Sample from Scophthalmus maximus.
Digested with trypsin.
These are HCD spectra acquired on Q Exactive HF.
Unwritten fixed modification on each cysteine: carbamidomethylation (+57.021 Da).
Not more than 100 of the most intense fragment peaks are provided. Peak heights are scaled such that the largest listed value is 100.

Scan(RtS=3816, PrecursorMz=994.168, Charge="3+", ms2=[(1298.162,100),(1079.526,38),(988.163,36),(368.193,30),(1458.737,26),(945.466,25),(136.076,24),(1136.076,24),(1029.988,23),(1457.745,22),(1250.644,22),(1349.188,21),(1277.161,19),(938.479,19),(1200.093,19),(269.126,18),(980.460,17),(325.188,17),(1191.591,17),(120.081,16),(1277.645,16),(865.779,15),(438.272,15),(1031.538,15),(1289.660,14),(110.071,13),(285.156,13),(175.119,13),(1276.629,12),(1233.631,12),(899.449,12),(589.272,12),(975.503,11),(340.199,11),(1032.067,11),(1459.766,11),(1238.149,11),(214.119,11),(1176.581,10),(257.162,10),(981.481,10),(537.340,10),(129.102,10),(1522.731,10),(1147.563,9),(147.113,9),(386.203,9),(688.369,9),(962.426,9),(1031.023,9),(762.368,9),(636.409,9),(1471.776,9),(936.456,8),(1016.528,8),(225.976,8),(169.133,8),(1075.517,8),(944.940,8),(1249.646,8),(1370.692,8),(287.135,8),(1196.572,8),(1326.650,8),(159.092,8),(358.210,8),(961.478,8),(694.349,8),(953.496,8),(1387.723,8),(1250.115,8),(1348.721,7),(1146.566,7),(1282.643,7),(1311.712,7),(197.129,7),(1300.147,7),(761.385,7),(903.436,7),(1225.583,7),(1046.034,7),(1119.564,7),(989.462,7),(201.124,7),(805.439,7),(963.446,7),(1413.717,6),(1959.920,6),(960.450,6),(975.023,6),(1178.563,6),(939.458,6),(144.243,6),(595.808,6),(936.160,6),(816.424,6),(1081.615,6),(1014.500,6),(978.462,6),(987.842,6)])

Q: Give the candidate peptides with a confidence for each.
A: VGGATPVQIVVANEEEHSFSLQEAALER 0.99

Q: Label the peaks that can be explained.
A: 110.071 = Imm-H | 120.081 = Imm-F | 129.102 = a2 | 169.133 = internal PV-CO | 175.119 = y1 | 197.129 = internal PV | 201.124 = internal SL | 214.119 = b3 | 257.162 = a4 | 285.156 = b4 | 287.135 = y2-NH3 | 325.188 = internal PVQ | 358.210 = a5 | 368.193 = b5-H2O | 386.203 = b5 | 438.272 = internal PVQI | 537.340 = internal PVQIV | 636.409 = internal PVQIVV | 688.369 = y6 | 694.349 = y12(2+) | 816.424 = y7 | 944.940 = y16(2+) | 980.460 = y17(2+) | 988.163 = precursor-H2O(3+) | 1016.528 = y9 | 1029.988 = y18(2+) | 1079.526 = y19(2+) | 1136.076 = y20(2+) | 1146.566 = y10-NH3 | 1147.563 = y10-NH3 isotope | 1191.591 = y21-NH3(2+) | 1200.093 = y21(2+) | 1233.631 = y11-NH3 | 1249.646 = y22(2+) | 1250.644 = y11 | 1282.643 = b25(2+) | 1289.660 = y23-NH3(2+) | 1298.162 = y23(2+) | 1370.692 = y12-NH3 | 1387.723 = y12 | 1959.920 = y17

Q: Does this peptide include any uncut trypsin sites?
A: No missed cleavages.

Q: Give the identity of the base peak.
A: m/z: 1298.162 | Ion: y23(2+) | Description: the last 23 residues (PVQIVVANEEEHSFSLQEAALER), charge 2+